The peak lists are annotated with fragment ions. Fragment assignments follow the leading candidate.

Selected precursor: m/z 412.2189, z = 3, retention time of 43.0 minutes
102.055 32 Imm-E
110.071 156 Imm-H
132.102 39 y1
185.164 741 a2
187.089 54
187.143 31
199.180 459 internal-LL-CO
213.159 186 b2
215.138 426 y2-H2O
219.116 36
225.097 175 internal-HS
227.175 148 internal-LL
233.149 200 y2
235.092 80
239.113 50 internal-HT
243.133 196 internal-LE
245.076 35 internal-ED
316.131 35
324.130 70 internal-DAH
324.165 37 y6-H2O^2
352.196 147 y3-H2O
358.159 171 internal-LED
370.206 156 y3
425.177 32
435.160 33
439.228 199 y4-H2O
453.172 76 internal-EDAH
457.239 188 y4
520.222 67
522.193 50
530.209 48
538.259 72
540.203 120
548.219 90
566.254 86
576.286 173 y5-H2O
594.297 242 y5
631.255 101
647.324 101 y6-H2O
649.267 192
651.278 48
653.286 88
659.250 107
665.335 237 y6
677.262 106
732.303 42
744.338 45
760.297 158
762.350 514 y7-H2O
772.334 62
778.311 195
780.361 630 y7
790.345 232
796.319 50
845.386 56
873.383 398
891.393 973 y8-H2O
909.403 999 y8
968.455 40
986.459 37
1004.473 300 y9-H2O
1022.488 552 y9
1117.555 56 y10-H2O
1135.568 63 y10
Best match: VLLEDAHSHTL [confident, 99%]
Modifications: none | Monoisotopic mass: 1233.6354 Da | Precursor mass error: -0.4 ppm | Cleavages seen: 10 of 10 | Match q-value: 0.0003 | Neutral mass: 1233.635 Da | Order not shown by the fragments: none

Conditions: Experimental condition: organism: Homo sapiens infected with Mycobacterium bovis BCG; strain: THP-1; material: macrophage-like cells (PMA-differentiated); treatment: infection with BCG-GFP; extract: HLA class I-bound peptides (W6/32 immunoprecipitation); fraction: pooled odd HPLC fractions. Data were acquired on peptides that had not been treated with a protease. Mass spectrometer: Orbitrap Fusion Lumos.